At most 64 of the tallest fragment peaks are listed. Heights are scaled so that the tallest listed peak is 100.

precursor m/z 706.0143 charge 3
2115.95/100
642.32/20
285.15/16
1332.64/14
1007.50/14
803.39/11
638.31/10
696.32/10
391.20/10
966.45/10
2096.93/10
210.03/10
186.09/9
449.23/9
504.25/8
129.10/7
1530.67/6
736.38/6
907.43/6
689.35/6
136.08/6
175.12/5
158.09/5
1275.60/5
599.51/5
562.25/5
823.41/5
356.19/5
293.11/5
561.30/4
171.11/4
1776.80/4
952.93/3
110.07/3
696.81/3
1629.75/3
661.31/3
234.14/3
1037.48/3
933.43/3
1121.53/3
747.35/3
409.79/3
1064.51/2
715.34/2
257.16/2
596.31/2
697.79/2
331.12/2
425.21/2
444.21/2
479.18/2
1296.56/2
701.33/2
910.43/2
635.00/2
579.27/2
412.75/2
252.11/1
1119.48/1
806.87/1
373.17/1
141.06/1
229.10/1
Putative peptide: NAVASVQNGPGGGPSSSSIGSASK
Estimated probability: 99%
Modifications: none
Calculated monoisotopic mass: 2115.0192 Da
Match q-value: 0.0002
Taxon: Homo sapiens
Neutral mass: 2115.021 Da
Interpreted peaks:
129.10	y1-H2O
158.09	a2
186.09	b2
234.14	y2
257.16	a3
285.15	b3
356.19	b4
425.21	b5-H2O
449.23	y5
504.25	y11²⁺
638.31	y15²⁺
715.34	y17-NH3²⁺
736.38	y8
823.41	y9
907.43	y21-H2O²⁺
1007.50	y11
1064.51	y12
1121.53	y13
1275.60	y15
1332.64	y16

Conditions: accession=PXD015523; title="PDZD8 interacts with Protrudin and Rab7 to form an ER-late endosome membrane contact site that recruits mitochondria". The sample was prepared from Homo sapiens. Conditions of this sample: strain: HCT116; material: cells; treatment: DSP crosslinking; extract: immunoprecipitation, on-bead tryptic digest. Peptides were generated by digestion with trypsin. Instrument = Q Exactive Plus. Charge deconvolution was applied to those fragments whose charge was readable.